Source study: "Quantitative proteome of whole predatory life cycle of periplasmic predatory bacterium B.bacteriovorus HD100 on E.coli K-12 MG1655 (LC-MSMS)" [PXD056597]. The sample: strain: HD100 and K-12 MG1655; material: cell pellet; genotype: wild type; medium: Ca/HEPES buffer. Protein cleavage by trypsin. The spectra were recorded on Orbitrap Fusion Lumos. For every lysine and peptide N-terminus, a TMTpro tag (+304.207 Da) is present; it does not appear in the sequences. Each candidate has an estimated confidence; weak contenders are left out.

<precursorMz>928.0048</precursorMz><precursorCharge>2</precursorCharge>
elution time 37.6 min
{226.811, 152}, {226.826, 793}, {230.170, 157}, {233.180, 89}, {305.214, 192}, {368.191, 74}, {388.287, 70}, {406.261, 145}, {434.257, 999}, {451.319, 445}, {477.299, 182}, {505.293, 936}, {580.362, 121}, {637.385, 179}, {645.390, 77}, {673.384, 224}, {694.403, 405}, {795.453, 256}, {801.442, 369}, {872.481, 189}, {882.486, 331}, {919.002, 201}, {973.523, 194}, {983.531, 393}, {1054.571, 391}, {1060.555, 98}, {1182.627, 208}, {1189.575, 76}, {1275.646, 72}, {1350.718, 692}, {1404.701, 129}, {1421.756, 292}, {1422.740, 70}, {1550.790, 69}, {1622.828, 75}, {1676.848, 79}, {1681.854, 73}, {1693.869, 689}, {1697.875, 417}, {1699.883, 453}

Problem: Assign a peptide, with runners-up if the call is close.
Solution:
#1 EAPAQATSTGGEK: 99%

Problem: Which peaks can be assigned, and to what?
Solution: 451.319 is y1+ +K, 580.362 is y2+ +E, 637.385 is y3+ +G, 694.403 is y4+ +G, 795.453 is y5+ +T, 882.486 is y6+ +S, 983.531 is y7+ +T, 1054.571 is y8+ +A, 1182.627 is y9+ +Q, 1350.718 is y11+ +PA, 1421.756 is y12+ +A, 434.257 is b1+ +E, 505.293 is b2+ +A, 673.384 is b4+ +PA, 801.442 is b5+ +Q, 872.481 is b6+ +A, 973.523 is b7+ +T, 1060.555 is b8+ +S, 1275.646 is b11+ +TGG, 1404.701 is b12+ +E, 406.261 is a1+, 477.299 is a2+, 645.390 is a4+, 919.002 is precursor-H2O++, 368.191 is internal APAQ, 305.214 is cleaved tag

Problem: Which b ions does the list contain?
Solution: b1, b2, b4, b5, b6, b7, b8, b11 and b12.

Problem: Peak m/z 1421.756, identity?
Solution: m/z: 1421.756 | Ion: y12+ | Description: the last 12 residues (APAQATSTGGEK), charge 1+

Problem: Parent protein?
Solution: carbonic anhydrase (Bd1735, Q6MMA1), residues 90 to 102.